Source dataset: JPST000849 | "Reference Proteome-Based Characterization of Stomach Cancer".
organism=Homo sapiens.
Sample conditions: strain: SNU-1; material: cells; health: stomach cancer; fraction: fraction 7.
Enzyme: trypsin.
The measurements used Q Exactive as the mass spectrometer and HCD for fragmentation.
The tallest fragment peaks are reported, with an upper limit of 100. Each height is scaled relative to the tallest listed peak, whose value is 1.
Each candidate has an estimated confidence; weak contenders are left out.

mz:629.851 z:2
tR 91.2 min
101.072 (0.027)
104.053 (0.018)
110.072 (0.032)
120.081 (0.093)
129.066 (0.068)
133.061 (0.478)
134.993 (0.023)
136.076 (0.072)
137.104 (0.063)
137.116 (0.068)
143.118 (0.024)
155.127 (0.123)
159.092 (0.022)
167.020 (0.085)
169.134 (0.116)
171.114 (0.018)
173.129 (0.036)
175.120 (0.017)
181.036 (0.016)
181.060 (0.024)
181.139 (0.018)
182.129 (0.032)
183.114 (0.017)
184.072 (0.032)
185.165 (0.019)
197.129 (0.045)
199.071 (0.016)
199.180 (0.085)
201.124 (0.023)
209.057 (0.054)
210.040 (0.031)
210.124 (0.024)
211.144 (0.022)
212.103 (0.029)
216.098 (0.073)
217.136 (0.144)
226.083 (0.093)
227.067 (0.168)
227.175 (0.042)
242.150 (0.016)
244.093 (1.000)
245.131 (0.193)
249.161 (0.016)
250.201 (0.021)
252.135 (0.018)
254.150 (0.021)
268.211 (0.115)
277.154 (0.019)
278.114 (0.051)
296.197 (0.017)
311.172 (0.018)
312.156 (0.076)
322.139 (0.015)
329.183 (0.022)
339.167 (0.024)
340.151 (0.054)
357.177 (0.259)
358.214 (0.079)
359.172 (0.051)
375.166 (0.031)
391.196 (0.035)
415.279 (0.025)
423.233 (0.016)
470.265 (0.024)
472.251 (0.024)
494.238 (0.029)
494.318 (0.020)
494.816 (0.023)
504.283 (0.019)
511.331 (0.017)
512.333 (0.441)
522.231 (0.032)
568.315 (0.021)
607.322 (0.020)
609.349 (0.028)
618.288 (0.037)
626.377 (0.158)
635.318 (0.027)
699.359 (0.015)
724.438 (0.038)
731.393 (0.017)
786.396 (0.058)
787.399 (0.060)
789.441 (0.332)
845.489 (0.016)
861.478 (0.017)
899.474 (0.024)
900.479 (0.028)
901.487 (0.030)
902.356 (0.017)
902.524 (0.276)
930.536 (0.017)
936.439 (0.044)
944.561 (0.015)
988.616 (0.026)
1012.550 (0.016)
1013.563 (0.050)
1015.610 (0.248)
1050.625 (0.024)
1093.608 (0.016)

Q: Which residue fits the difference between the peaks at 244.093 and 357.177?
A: The interval measures 113.084 and matches leucine or isoleucine (L/I), residue mass 113.084.

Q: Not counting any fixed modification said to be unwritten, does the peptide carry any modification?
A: Yes, the following: a heavy SILAC label on K10.

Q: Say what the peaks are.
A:
immonium Q: 101.072
immonium F: 120.081
immonium Y: 136.076
y1-H2O: 137.116
y1: 155.127
internal-LL-CO: 199.180
internal-NP: 212.103
a2: 216.098
b2-H2O: 226.083
b2-NH3: 227.067
internal-LL: 227.175
internal-QL: 242.150
b2: 244.093
internal-PF: 245.131
internal-LY-CO: 249.161
y2-H2O: 250.201
y2: 268.211
internal-LY: 277.154
internal-YN: 278.114
a3: 329.183
b3-H2O: 339.167
b3-NH3: 340.151
b3: 357.177
internal-PFL: 358.214
internal-NPF: 359.172
internal-YNP: 375.166
internal-LYN: 391.196
y3: 415.279
b4: 470.265
internal-LLYN: 504.283
y4: 512.333
internal-YNPF: 522.231
y5-NH3: 609.349
y5: 626.377
y6: 789.441
y7: 902.524
y8: 1015.610

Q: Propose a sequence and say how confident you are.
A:
1) DQLLYNPFLK(+8.01) (prob. 99%)

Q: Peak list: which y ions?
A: y1, y2, y3, y4, y5, y6, y7 and y8.

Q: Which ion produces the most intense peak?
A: m/z 244.093 corresponds to b2, i.e. the first 2 residues (DQ), charge 1+.

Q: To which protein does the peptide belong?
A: Polypeptide N-acetylgalactosaminyltransferase 3 (GALNT3, Q14435), residues 594 to 603.

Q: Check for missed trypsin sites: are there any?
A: No missed cleavages.